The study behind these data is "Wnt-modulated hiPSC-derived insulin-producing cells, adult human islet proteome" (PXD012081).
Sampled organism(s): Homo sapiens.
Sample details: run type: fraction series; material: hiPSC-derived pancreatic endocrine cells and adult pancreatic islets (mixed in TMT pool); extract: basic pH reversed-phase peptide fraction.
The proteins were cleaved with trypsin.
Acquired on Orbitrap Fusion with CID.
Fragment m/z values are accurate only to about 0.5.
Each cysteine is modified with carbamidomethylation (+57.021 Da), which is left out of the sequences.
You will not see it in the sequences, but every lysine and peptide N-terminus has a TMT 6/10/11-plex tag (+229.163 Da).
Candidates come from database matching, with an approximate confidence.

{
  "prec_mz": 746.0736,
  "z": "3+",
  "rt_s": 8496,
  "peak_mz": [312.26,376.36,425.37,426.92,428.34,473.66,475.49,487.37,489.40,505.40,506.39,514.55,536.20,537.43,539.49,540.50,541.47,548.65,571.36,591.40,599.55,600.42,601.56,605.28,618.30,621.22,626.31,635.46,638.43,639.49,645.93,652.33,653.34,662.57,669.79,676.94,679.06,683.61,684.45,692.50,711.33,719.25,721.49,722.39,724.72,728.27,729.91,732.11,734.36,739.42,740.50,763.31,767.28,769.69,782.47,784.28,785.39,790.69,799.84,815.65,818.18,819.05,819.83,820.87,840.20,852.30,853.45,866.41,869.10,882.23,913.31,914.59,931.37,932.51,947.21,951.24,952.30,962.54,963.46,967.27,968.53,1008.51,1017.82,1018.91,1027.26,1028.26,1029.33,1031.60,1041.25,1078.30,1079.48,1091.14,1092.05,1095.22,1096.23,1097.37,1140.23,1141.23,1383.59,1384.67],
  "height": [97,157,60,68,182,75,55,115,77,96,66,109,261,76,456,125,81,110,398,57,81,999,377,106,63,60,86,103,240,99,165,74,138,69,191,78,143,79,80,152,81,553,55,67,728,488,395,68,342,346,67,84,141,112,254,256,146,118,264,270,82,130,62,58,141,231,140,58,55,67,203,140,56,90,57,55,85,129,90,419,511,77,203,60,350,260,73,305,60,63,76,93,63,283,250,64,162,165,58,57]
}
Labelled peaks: y2 312.26; y9^2+ 548.65; b8^2+ 571.36; b3 600.42; b3 iso1 601.56; y5-NH3 621.22; b9-H2O^2+ 626.31; b9^2+ 635.46; y5 638.43; y5 iso1 639.49; y6 739.42; y6 iso1 740.50; b5 784.28; b5 iso1 785.39; b12^2+ 799.84; y14^2+ 819.05; y7 852.30; y7 iso1 853.45; b6 913.31; y8 967.27; y16^2+ 968.53; b16^2+ 1031.60
ID: AWIPSEN[Deamidated]IQDITVNIHR
Confidence: tentative
Alternatives: AWIPSENIQ[Deamidated]DITVNIHR (speculative)
Positional isomers that this scan does not fully resolve.
Neutral mass: 2235.199 Da